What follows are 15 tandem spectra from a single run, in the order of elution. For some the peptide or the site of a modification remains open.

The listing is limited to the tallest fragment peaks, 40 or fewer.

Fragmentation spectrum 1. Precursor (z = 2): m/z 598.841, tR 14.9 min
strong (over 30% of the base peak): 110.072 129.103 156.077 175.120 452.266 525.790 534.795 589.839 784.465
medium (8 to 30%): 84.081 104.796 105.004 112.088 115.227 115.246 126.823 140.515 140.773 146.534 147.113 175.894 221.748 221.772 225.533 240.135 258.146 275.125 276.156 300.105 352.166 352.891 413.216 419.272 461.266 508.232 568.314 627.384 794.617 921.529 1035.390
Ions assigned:
m/z 147.113: y1
m/z 276.156: y2
m/z 413.216: y3
m/z 534.795: y9^2+
m/z 784.465: b7
m/z 921.529: b8
m/z 461.266: b8^2+
m/z 525.790: b9^2+
m/z 129.103: y1-H2O
m/z 258.146: y2-H2O
m/z 452.266: b8-H2O^2+
m/z 589.839: precursor-H2O^2+
m/z 84.081: immonium K-NH3
m/z 110.072: immonium H
m/z 112.088: immonium R-NH3
Peptide candidates:
- KASRILDHEK - 0.90

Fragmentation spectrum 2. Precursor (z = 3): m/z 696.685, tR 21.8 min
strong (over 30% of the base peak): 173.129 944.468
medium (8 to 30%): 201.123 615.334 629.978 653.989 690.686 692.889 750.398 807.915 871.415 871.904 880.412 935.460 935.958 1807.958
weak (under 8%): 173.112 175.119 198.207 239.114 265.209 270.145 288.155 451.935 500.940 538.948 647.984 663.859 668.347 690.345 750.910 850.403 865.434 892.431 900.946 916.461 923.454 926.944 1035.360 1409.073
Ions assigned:
m/z 692.889: y11^2+
m/z 750.398: y12^2+
m/z 807.915: y13^2+
m/z 865.434: y14^2+
m/z 900.946: y15^2+
m/z 944.468: y16^2+
m/z 629.978: y16^3+
m/z 201.123: b2
m/z 288.155: b3
m/z 892.431: y15-NH3^2+
m/z 935.460: y16-H2O^2+
m/z 935.958: y16-NH3^2+
m/z 270.145: b3-H2O
m/z 173.129: a2
m/z 690.686: precursor-H2O^3+
Peptide candidates:
- SISADDDLQESSRRPQRK - 0.90

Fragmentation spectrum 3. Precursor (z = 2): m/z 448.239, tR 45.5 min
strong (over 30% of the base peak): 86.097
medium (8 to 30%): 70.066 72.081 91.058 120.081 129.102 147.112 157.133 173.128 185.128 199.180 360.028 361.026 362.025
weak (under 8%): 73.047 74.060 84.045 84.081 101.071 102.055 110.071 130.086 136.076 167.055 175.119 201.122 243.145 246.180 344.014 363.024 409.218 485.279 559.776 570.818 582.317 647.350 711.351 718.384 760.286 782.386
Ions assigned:
m/z 175.119: y1
m/z 711.351: y5
m/z 782.386: y6
m/z 185.128: b2
m/z 647.350: y5-CH4SO
m/z 718.384: y6-CH4SO
m/z 157.133: a2
m/z 84.045: immonium E-H2O
m/z 86.097: immonium L/I
m/z 102.055: immonium E
m/z 120.081: immonium F
Peptide candidates:
- IAEIFM(ox)R - 0.99

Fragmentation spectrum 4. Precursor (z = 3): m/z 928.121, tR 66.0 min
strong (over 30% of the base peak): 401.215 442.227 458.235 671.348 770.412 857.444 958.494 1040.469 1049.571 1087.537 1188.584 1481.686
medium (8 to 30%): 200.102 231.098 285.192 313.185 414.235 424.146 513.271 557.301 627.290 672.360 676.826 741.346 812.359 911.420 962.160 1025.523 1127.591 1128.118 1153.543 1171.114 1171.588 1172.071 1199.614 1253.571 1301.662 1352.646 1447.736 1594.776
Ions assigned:
m/z 401.215: y3
m/z 458.235: y4
m/z 557.301: y5
m/z 671.348: y6
m/z 770.412: y7
m/z 857.444: y8
m/z 958.494: y9
m/z 1087.537: y10
m/z 1188.584: y11
m/z 1301.662: y12
m/z 200.102: b3
m/z 313.185: b4
m/z 442.227: b5
m/z 1253.571: b12
m/z 627.290: b12^2+
m/z 1352.646: b13
m/z 676.826: b13^2+
m/z 1481.686: b14
m/z 741.346: b14^2+
m/z 1594.776: b15
m/z 285.192: a4
m/z 414.235: a5
m/z 231.098: TE internal
Peptide candidates:
- AAGLEPVGHYEEVELTETSVNVGPER - 0.99

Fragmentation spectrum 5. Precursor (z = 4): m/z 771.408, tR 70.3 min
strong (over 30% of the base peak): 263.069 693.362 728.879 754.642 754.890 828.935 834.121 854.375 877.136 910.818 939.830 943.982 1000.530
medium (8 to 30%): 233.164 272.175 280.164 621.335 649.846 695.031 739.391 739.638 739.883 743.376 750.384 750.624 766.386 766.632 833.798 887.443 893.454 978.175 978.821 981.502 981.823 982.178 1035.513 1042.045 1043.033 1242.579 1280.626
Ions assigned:
m/z 621.335: y10^2+
m/z 649.846: y11^2+
m/z 693.362: y12^2+
m/z 728.879: y13^2+
m/z 828.935: y15^2+
m/z 893.454: y16^2+
m/z 943.982: y17^2+
m/z 1042.045: y19^2+
m/z 695.031: y19^3+
m/z 887.443: b9
m/z 1000.530: b10
Peptide candidates:
- GLGSELKDSIPVTELSASGPFESHDLLRK - 0.90

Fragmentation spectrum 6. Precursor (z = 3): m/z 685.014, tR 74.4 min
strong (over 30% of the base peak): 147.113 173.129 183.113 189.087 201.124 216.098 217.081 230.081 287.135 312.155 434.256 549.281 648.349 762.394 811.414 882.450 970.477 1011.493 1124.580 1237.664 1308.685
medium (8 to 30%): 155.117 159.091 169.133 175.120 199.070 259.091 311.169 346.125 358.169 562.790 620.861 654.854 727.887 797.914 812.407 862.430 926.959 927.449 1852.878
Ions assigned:
m/z 147.113: y1
m/z 434.256: y3
m/z 549.281: y4
m/z 648.349: y5
m/z 811.414: y6
m/z 882.450: y7
m/z 1011.493: y8
m/z 1124.580: y9
m/z 562.790: y9^2+
m/z 1237.664: y10
m/z 1308.685: y11
m/z 654.854: y11^2+
m/z 762.394: y13^2+
m/z 797.914: y14^2+
m/z 862.430: y15^2+
m/z 926.959: y16^2+
m/z 970.477: y17^2+
m/z 201.124: b2
m/z 183.113: b2-H2O
m/z 312.155: b3-H2O
m/z 173.129: a2
m/z 189.087: SE-CO internal
m/z 199.070: SE-H2O internal
m/z 216.098: SQ internal
m/z 217.081: SE internal
m/z 259.091: EE internal
m/z 287.135: ASQ internal
m/z 346.125: SEE internal
m/z 358.169: ASQA internal
Peptide candidates:
- LSEEASQALIEAYVDMRK - 0.99

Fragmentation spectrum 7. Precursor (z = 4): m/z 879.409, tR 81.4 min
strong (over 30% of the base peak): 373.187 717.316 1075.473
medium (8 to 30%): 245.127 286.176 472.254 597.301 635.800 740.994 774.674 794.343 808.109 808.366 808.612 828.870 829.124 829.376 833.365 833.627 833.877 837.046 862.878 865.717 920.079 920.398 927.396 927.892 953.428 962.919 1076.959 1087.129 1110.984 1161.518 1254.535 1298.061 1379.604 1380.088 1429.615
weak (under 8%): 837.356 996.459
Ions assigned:
m/z 597.301: y5
m/z 635.800: y11^2+
m/z 794.343: y14^2+
m/z 862.878: y15^2+
m/z 927.396: y16^2+
m/z 962.919: y17^2+
m/z 1075.473: y19^2+
m/z 717.316: y19^3+
m/z 1110.984: y20^2+
m/z 740.994: y20^3+
m/z 1161.518: y21^2+
m/z 774.674: y21^3+
m/z 1254.535: y22^2+
m/z 1298.061: y23^2+
m/z 865.717: y23^3+
m/z 1379.604: y24^2+
m/z 920.079: y24^3+
m/z 286.176: b3
m/z 245.127: y2-NH3
m/z 373.187: PFQ internal
m/z 472.254: PFQV internal
m/z 927.892: y16^2+ isotope
Peptide candidates:
- IATPFQVYSWTAPQAEHAMDCVRAEDAYTSR - 0.90

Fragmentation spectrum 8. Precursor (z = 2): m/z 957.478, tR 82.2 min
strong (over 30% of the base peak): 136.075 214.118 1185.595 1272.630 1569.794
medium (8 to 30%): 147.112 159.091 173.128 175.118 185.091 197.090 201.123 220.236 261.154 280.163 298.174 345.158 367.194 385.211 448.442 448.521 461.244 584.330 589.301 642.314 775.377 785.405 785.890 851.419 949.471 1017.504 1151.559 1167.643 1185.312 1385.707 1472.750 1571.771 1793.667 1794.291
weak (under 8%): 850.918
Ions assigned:
m/z 175.118: y1
m/z 461.244: y4
m/z 589.301: y5
m/z 775.377: y6
m/z 1017.504: y8
m/z 1185.595: y10
m/z 1272.630: y11
m/z 1385.707: y12
m/z 1472.750: y13
m/z 1569.794: y14
m/z 785.405: y14^2+
m/z 850.918: y15^2+
m/z 214.118: b2
m/z 345.158: b3
m/z 642.314: b6
m/z 197.090: b2-NH3
m/z 173.128: SL-CO internal
m/z 185.091: PS internal
m/z 201.123: SL internal
m/z 280.163: PSL-H2O internal
m/z 298.174: PSL internal
m/z 159.091: immonium W
m/z 851.419: y15^2+ isotope
Peptide candidates:
- VNMPSLSPAELWQATNR - 0.99

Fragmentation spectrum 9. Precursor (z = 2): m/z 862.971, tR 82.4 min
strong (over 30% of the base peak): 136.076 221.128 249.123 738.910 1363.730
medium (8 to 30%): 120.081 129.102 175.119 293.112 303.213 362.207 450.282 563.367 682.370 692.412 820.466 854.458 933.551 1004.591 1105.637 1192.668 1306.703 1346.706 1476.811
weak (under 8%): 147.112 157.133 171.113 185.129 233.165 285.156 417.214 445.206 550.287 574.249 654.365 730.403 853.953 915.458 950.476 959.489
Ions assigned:
m/z 175.119: y1
m/z 730.403: y14^2+
m/z 1105.637: b10
m/z 1192.668: b11
m/z 853.953: precursor-H2O^2+
m/z 854.458: precursor-NH3^2+
Peptide candidates:
- KHNVELGITISSPSSR - 0.90

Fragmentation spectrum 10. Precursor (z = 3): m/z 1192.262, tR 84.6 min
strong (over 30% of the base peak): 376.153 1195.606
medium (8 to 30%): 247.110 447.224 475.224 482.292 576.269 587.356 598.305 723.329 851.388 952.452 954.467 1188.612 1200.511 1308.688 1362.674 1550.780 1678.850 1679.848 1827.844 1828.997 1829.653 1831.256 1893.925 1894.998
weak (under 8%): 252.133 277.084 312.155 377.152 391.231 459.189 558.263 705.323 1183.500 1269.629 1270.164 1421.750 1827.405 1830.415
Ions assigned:
m/z 391.231: y3
m/z 587.356: y5
m/z 1195.606: y11
m/z 598.305: y11^2+
m/z 1308.688: y12
m/z 1421.750: y13
m/z 1678.850: y16
m/z 1893.925: y18
m/z 1362.674: y26^2+
m/z 1550.780: y29^2+
m/z 247.110: b2
m/z 376.153: b3
m/z 475.224: b4
m/z 576.269: b5
m/z 723.329: b6
m/z 851.388: b7
m/z 1200.511: b10
m/z 312.155: b3-CH4SO
m/z 558.263: b5-H2O
m/z 705.323: b6-H2O
m/z 1183.500: b10-NH3
m/z 447.224: a4
m/z 277.084: M(ox)E internal
m/z 482.292: PATLV internal
m/z 1679.848: y16 isotope
Peptide candidates:
- VM(ox)EVTFQGEYPATLVSQGAEIIPSGTEHPVFPK - 0.90

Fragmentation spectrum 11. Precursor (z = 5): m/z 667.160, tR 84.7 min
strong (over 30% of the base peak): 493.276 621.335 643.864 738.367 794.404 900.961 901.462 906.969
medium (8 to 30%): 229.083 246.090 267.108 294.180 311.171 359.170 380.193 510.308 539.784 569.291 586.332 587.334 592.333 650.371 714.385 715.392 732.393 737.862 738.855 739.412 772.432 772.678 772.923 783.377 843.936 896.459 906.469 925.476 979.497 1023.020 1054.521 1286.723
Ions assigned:
m/z 1286.723: y11
m/z 643.864: y11^2+
m/z 246.090: b2
m/z 586.332: y10-H2O^2+
Peptide candidates:
- MNPLGSGLALAISHASHFLQPPPHQSIIIER - 0.60
Likely also present: HELLQPFNVLYEKEGEFVAQFK, 4+, precursor 667.10. Ions: b2 267.108, y2 294.180, b3 380.193, b4 493.276, b5 621.335, y6 739.412, y8 925.476, b8 979.497, y9 1054.521

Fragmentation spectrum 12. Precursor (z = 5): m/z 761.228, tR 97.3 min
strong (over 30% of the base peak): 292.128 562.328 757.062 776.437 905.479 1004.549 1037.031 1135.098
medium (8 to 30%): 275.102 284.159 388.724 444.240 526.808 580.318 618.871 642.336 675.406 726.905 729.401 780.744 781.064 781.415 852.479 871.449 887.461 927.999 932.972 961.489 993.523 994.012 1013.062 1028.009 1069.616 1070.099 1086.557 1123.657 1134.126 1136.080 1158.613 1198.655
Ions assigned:
m/z 642.336: y5
m/z 852.479: y7
m/z 726.905: y12^2+
m/z 871.449: y15^2+
m/z 927.999: y16^2+
m/z 993.523: y17^2+
m/z 1037.031: y18^2+
m/z 1086.557: y19^2+
m/z 1135.098: y20^2+
m/z 757.062: y20^3+
m/z 780.744: y21^3+
m/z 526.808: b11^2+
m/z 1123.657: b12
m/z 562.328: b12^2+
m/z 618.871: b13^2+
m/z 675.406: b14^2+
m/z 1028.009: y18-H2O^2+
m/z 284.159: PVS internal
Peptide candidates:
- TVALKGPVTNAAILLAPVSMLSSDFRPSLPLPHFNK - 0.90

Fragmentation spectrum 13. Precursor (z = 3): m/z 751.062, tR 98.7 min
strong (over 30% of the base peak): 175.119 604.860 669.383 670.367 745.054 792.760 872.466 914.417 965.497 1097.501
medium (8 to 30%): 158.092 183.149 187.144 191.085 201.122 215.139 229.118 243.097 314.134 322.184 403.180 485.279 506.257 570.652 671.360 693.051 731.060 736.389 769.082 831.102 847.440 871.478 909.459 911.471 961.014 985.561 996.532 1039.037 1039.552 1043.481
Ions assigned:
m/z 175.119: y1
m/z 322.184: y2
m/z 604.860: y9^2+
m/z 669.383: y10^2+
m/z 670.367: y16^3+
m/z 243.097: b2
m/z 314.134: b3
m/z 914.417: b8
m/z 965.497: b16^2+
m/z 1039.037: b17^2+
m/z 158.092: y1-NH3
m/z 911.471: y14-NH3^2+
m/z 961.014: y15-NH3^2+
m/z 996.532: y16-NH3^2+
m/z 745.054: precursor-H2O^3+
m/z 201.122: VE-CO internal
m/z 229.118: VE internal
Peptide candidates:
- (ac)-AEAVERTDELVREYLLFR - 0.90

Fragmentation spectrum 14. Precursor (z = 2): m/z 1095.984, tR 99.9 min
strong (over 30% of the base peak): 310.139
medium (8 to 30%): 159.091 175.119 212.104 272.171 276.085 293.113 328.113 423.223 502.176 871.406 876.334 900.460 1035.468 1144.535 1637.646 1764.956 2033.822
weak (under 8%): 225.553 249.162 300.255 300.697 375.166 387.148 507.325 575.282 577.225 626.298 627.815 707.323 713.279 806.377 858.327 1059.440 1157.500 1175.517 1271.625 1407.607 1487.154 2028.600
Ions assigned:
m/z 310.139: y2
m/z 423.223: y3
m/z 387.148: b4
m/z 502.176: b5
m/z 876.334: b8
m/z 1175.517: b11
m/z 293.113: y2-NH3
m/z 858.327: b8-H2O
m/z 1157.500: b11-H2O
m/z 1637.646: b15-H2O
m/z 212.104: PN internal
m/z 328.113: PDD internal
m/z 375.166: PNY internal
m/z 575.282: PNYSL internal
Peptide candidates:
- SSPDDPNYSLVDDYSLLYQ - 0.90

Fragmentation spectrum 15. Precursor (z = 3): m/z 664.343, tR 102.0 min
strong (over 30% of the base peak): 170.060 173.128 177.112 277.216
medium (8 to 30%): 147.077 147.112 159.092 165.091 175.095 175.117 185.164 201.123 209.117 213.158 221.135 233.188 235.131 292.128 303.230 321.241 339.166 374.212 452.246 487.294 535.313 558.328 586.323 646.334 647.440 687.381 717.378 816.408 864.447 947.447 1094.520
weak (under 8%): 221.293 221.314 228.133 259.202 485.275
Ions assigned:
m/z 147.112: y1
m/z 646.334: y5
m/z 717.378: y6
m/z 864.447: y7
m/z 213.158: b2
m/z 185.164: a2
Peptide candidates:
- LVYQIFDTFFAEQIEK - 0.90

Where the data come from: Sample species: Homo sapiens. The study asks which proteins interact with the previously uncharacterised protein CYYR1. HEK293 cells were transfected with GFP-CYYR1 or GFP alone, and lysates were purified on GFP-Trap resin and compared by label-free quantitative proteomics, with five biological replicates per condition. Sample details: strain: HEK293; material: cell lysate; extract: GFP-Trap affinity pull-down. The sample was digested using trypsin. Data were collected with HCD fragmentation on Q Exactive HF-X.